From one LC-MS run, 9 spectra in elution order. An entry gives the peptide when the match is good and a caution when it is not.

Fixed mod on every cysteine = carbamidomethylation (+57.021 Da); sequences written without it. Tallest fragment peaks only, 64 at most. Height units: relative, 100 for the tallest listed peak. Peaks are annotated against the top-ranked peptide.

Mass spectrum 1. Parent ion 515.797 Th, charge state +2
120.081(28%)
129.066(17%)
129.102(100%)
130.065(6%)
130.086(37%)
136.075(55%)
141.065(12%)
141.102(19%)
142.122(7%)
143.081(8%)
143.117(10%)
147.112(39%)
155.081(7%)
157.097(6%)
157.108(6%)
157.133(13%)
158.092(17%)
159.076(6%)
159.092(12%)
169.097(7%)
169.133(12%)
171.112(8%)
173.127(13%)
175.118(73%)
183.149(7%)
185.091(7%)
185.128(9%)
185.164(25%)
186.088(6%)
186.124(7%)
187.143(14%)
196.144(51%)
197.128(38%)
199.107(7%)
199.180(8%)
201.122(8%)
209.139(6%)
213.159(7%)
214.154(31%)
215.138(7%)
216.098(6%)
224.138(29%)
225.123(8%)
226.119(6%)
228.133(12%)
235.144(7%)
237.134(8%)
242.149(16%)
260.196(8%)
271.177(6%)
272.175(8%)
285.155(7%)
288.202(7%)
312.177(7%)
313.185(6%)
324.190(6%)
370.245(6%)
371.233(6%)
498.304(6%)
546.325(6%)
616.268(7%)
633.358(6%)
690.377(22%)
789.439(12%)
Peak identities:
* 129.102 = y1-H2O
* 130.086 = y1-NH3
* 147.112 = y1
* 214.154 = a2
* 224.138 = b2-H2O
* 225.123 = b2-NH3
* 242.149 = b2
* 260.196 = y2
* 324.190 = b3-NH3
* 370.245 = y3-H2O
* 371.233 = y3-NH3
* 546.325 = y5
* 633.358 = y6
* 690.377 = y7
* 789.439 = y8
Proposed sequence: QLVGSGTQLK
Chance of being right: 95%
Explained intensity: 34%; Precursor neutral mass: 1029.579 Da

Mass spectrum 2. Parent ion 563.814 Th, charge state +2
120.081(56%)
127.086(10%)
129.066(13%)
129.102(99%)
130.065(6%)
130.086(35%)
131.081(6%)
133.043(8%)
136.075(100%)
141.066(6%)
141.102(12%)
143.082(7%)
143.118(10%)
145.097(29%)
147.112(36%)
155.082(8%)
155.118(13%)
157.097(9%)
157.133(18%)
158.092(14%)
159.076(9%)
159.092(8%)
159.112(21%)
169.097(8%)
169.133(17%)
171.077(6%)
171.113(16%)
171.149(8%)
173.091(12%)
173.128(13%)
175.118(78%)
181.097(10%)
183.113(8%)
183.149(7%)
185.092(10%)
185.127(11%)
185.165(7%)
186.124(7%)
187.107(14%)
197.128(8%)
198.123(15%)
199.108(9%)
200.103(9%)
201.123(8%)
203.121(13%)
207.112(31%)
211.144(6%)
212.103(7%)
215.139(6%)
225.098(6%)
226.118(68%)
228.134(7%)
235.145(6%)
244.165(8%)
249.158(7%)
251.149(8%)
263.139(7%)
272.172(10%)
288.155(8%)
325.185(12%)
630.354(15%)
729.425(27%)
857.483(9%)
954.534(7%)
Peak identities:
* 145.097 = a2
* 155.082 = b2-H2O
* 158.092 = y1-NH3
* 173.091 = b2
* 175.118 = y1
* 630.354 = y5
* 729.425 = y6
* 857.483 = y7
* 954.534 = y8
Proposed sequence: TAPQVQVVER
Chance of being right: 85%
Other possibilities: none of these (confidence 15%)
Explained intensity: 18%; Precursor neutral mass: 1125.613 Da

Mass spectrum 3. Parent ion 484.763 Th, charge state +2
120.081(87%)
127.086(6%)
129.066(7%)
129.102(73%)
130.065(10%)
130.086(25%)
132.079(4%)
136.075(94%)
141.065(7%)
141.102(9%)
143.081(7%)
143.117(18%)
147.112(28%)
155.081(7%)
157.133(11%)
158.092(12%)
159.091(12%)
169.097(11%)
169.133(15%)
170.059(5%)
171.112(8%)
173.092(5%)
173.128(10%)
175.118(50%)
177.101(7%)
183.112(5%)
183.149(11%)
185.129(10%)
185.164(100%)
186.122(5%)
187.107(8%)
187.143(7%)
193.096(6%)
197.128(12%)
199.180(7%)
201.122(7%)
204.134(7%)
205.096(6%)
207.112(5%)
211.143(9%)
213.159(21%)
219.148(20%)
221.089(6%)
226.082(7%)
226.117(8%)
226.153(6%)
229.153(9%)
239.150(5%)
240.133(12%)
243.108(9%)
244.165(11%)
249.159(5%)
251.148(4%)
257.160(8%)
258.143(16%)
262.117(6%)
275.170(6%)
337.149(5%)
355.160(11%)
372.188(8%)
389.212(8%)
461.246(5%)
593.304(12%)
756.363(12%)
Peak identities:
* 120.081 = imm(F)
* 129.102 = y1-H2O
* 130.086 = y1-NH3
* 136.075 = imm(Y)
* 147.112 = y1
* 177.101 = int GF-CO
* 185.164 = a2
* 193.096 = int YG-CO
* 205.096 = int GF
* 213.159 = b2
* 221.089 = int YG
* 243.108 = int NQ
* 257.160 = y2-H2O
* 258.143 = y2-NH3
* 262.117 = int FN
* 275.170 = y2
* 372.188 = y3-NH3
* 389.212 = y3
* 593.304 = y5
* 756.363 = y6
Proposed sequence: IVYGFNQK
Chance of being right: 85%
Other possibilities: none of these (confidence 15%)
Explained intensity: 56%; Precursor neutral mass: 967.511 Da

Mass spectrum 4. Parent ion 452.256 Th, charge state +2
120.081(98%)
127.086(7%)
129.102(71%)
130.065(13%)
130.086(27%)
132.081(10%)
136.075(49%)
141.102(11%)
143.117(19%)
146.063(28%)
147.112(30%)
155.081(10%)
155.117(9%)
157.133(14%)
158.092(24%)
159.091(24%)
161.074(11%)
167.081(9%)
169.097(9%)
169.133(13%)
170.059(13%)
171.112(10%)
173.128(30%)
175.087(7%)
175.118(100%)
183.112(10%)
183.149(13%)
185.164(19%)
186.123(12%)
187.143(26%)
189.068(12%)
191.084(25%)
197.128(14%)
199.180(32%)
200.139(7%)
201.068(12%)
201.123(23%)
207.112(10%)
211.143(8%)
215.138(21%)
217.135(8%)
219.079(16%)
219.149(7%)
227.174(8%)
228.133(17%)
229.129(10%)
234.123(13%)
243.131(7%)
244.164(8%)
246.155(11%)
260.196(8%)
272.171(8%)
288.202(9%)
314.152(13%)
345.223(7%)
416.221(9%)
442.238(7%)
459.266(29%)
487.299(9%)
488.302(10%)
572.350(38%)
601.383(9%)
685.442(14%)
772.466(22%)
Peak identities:
* 158.092 = y1-NH3
* 175.118 = y1
* 191.084 = a2
* 201.068 = b2-H2O
* 219.079 = b2
* 229.129 = y2-NH3
* 246.155 = y2
* 314.152 = b3-H2O
* 345.223 = y3
* 442.238 = y4-NH3
* 459.266 = y4
* 572.350 = y5
* 772.466 = y7
Proposed sequence: MSILNVAR
Chance of being right: 99%
Explained intensity: 27%; Precursor neutral mass: 902.497 Da

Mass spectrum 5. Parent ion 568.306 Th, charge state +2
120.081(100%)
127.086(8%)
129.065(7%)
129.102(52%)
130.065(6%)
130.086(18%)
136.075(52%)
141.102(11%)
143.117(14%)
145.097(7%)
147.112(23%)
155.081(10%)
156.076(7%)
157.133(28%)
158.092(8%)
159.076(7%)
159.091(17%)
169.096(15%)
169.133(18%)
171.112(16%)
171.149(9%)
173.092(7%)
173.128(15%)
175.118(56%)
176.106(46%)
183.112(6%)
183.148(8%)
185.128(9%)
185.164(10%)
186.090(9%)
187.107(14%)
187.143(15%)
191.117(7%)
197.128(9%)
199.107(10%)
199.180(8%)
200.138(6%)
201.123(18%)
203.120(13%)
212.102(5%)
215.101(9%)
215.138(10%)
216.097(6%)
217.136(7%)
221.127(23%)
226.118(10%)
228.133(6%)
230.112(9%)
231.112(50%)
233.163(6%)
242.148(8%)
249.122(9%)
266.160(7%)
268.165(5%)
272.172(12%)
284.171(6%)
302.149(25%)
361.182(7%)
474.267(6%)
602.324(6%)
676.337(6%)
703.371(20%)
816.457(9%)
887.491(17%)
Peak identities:
* 120.081 = imm(F)
* 158.092 = y1-NH3
* 175.118 = y1
* 221.127 = a2
* 231.112 = b2-H2O
* 249.122 = b2
* 302.149 = b3-H2O
* 361.182 = y3
* 474.267 = y4
* 602.324 = y5
* 703.371 = y6
* 816.457 = y7
* 887.491 = y8
Proposed sequence: FTAITQIGER
Chance of being right: 99%
Explained intensity: 34%; Precursor neutral mass: 1134.597 Da

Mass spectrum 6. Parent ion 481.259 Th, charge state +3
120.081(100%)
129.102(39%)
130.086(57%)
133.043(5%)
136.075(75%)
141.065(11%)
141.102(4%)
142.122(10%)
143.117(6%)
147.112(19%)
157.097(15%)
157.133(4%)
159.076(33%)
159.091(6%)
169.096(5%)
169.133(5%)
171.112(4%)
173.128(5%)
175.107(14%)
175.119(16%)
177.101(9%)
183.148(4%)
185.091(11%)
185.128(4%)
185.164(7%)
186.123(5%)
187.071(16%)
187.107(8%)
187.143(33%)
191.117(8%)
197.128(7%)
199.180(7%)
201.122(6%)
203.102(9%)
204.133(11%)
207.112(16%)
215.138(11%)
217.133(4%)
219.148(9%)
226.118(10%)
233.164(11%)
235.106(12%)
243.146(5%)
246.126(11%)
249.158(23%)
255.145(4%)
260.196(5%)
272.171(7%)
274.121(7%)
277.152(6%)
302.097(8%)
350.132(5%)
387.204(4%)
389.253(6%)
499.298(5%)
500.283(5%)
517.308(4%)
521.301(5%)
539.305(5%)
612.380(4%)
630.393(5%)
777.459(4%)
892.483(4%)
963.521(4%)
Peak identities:
* 133.043 = imm(C(cam))
* 159.076 = a2
* 175.119 = y1
* 187.071 = b2
* 255.145 = y2-NH3
* 272.171 = y2
* 302.097 = b3
* 521.301 = y9++
* 539.305 = y5-NH3
Proposed sequence: DADVCLLVGARPR
Chance of being right: 70%
Other possibilities: none of these (confidence 30%)
Precursor neutral mass: 1440.755 Da

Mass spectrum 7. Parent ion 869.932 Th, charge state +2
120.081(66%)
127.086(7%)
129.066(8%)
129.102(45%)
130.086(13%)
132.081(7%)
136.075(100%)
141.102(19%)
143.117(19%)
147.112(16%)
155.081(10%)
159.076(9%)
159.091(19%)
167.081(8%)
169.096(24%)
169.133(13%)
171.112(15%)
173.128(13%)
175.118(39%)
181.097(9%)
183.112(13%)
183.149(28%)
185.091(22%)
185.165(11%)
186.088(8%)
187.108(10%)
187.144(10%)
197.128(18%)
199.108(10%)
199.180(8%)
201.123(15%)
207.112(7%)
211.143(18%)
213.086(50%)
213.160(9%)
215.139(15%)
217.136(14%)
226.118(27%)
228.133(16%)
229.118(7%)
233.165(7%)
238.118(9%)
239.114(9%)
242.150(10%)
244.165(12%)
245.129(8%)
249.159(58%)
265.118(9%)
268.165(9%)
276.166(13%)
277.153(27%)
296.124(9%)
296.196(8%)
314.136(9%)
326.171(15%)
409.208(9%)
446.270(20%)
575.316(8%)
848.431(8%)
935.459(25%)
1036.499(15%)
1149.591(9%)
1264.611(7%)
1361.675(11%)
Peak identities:
* 136.075 = imm(Y)
* 175.118 = y1
* 249.159 = a2
* 276.166 = y2
* 277.153 = b2
* 296.124 = int TPD-H2O
* 314.136 = int TPD
* 326.171 = int PDL
* 446.270 = y4
* 575.316 = y5
* 848.431 = y7
* 935.459 = y8
* 1036.499 = y9
* 1149.591 = y10
* 1264.611 = y11
* 1361.675 = y12
Proposed sequence: LYTPDLTSCLEGITR
Chance of being right: 95%
Explained intensity: 34%; Precursor neutral mass: 1737.849 Da

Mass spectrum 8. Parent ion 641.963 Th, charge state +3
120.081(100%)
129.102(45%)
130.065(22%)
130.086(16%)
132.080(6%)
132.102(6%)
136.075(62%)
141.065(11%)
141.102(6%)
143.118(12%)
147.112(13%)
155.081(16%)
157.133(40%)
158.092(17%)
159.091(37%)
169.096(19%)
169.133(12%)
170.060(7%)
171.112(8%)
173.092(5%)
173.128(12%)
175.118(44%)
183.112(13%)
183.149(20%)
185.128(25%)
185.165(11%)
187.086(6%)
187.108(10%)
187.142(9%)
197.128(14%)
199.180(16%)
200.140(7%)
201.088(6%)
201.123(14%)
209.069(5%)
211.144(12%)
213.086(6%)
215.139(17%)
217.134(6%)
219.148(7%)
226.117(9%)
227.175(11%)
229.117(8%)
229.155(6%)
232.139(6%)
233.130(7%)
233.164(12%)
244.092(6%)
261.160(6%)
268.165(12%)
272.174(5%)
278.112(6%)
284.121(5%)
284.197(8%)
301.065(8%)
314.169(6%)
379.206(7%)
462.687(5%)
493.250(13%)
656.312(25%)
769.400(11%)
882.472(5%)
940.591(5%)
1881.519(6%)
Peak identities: nothing assigned
Proposed sequence: unidentified
Precursor neutral mass: 1922.867 Da

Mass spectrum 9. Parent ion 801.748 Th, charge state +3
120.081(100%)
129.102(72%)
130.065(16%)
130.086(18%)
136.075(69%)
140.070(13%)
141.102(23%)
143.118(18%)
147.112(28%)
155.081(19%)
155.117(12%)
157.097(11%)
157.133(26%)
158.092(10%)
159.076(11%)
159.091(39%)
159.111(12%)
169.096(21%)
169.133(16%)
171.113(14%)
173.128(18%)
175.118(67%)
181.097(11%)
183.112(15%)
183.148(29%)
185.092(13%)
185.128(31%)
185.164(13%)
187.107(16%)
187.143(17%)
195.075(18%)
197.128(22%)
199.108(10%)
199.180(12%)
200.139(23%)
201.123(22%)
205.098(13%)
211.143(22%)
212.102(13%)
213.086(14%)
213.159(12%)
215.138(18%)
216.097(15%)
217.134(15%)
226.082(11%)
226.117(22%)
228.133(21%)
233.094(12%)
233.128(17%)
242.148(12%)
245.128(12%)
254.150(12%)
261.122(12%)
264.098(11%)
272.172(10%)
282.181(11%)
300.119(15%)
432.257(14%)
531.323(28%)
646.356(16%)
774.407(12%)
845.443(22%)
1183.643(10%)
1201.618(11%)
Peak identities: nothing assigned
Proposed sequence: no confident match
Precursor neutral mass: 2402.222 Da

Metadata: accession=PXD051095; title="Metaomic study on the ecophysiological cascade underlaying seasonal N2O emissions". Long-term metaproteomics, resolved with metagenomes, was combined with ex situ kinetic tests to study the ecophysiology of a nitrous oxide (N2O)-emitting wastewater treatment plant community across seasons. The aim was to find the environmental and operational triggers of nitrification imbalance that lead to N2O emissions. Runs are activated sludge biomass samples collected over time. Recorded for this sample: organism: wastewater treatment plant microbial community; extract: total protein, tryptic peptides. Proteins were proteolysed with trypsin. MS2 spectra: HCD, acquired on Q Exactive Plus.